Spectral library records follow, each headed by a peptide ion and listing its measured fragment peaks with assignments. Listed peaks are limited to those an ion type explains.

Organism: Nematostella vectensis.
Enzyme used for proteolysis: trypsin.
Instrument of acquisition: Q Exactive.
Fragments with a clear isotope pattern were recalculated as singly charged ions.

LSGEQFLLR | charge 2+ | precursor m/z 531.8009
173.129 [32] a2
175.119 [23] y1
183.113 [8] b2-H2O
201.123 [28] b2
240.134 [10] b3-H2O
271.177 [5] y2-NH3
274.103 [6] internal SGE
288.203 [16] y2
401.286 [10] y3
548.355 [28] y4
676.415 [34] y5
805.454 [13] y6
862.476 [100] y7
949.508 [94] y8
Confidence: 99%